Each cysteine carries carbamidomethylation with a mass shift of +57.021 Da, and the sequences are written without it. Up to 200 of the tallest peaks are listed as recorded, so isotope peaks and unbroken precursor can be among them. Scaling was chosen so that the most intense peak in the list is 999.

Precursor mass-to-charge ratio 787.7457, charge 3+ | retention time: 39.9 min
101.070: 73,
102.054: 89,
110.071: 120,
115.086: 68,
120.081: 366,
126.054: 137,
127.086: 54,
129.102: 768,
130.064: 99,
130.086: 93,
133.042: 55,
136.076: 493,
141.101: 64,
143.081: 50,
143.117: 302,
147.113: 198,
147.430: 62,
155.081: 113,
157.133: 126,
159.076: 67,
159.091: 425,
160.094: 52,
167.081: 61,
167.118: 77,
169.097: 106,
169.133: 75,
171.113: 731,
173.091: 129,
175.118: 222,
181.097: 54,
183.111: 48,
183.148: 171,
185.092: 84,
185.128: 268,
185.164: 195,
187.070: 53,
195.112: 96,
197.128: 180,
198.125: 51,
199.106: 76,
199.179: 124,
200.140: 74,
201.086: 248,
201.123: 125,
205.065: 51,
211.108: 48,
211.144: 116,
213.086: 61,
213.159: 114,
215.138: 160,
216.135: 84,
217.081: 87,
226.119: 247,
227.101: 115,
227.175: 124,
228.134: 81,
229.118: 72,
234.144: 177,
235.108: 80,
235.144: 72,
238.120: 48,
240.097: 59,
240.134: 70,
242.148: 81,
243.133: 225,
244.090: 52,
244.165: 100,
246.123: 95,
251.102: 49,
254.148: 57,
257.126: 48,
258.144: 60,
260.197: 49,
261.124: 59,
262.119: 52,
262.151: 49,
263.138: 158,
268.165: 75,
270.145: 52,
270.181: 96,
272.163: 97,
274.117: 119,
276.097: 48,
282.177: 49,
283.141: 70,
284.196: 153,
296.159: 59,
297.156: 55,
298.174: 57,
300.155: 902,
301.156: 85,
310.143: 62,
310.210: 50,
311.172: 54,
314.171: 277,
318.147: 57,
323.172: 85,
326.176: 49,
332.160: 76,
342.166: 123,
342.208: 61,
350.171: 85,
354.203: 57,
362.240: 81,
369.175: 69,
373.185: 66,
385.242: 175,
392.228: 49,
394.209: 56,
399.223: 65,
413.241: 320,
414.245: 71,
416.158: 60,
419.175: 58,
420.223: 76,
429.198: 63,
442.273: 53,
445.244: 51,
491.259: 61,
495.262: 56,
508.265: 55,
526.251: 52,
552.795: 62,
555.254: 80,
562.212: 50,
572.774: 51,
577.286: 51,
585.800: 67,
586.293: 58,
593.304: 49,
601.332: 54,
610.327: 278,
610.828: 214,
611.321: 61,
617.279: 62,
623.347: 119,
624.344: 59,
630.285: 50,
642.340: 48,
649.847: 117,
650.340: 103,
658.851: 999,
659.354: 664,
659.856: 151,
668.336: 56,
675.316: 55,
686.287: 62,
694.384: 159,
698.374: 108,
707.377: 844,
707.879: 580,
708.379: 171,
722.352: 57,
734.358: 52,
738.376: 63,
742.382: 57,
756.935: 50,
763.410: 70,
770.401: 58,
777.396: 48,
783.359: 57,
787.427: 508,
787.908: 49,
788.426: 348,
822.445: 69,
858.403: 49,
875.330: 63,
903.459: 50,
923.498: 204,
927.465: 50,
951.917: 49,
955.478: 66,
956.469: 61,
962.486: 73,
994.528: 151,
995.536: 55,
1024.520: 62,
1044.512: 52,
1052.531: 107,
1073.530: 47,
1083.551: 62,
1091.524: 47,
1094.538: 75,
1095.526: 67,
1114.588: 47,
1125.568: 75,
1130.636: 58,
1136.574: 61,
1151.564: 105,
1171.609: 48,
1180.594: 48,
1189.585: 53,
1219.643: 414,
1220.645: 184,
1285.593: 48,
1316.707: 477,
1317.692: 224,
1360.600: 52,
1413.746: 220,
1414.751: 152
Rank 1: VAEIVYSWPPPQATQAGGFKSK (very high)
Mods: none
Calculated mass: 2360.2165 Da
Explained intensity: 58%
Observed mass: 2360.215 Da
Order not fixed by the main ion series: V1-A2, V5-W8, P11-Q12, G17-F19
Annotated peaks: y13++ at 658.851 | b3 at 300.155 | y14++ at 707.377 | y1-H2O at 129.102 | b2 at 171.113 | y13++ isotope at 659.354 | y14++ isotope at 707.879 | imm(Y) at 136.076 | imm(W) at 159.091 | y12 at 1219.643 | imm(F) at 120.081 | b4 at 413.241 | a2 at 143.117 | y12++ at 610.327 | int. AEI at 314.171 | int. AE at 201.086 | int. PQ at 226.119 | int. EI at 243.133 | y14 at 1413.746 | y12++ isotope at 610.828 | y9 at 923.498 | y1 at 147.113 | int. IV-CO at 185.164 | y12 isotope at 1220.645 | y2 at 234.144 | a4 at 385.242 | y14++ 2nd isotope at 708.379 | int. EI-CO at 215.138 | y7 at 694.384 | int. VY at 263.138 | y14 isotope at 1414.751 | y10 at 994.528 | y13++ 2nd isotope at 659.856 | int. AT at 173.091 | int. SW at 274.117 | y6 at 623.347 | y13-H2O++ at 649.847 | int. IV at 213.159 | int. AT-H2O at 155.081 | y14-H2O++ at 698.374 | y13-NH3++ at 650.340 | a3 at 272.163 | int. PP at 195.112 | int. SW-CO at 246.123 | y1-NH3 at 130.086 | imm(E) at 102.054 | int. PPQ at 323.172 | int. VYS at 350.171 | b3 isotope at 301.156 | y2-H2O at 216.135 | y3 at 362.240 | int. PP-CO at 167.118 | int. VYS-H2O at 332.160 | int. PPPQ at 420.223 | imm(Q) at 101.070 | int. VY-CO at 235.144 | b4 isotope at 414.245 | y8 at 822.445 | y11-H2O++ at 552.795 | int. PPPQA at 491.259 | y6 isotope at 624.344 | int. AEI-H2O at 296.159 | int. PPQA at 394.209 | y10 isotope at 995.536 | int. PQA at 297.156 | imm(W) isotope at 160.094 | int. GGF at 262.119 | int. PQ-CO at 198.125 | int. YS at 251.102 | int. QAG at 257.126

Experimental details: Fragmented by HCD. Material: synthetic peptides.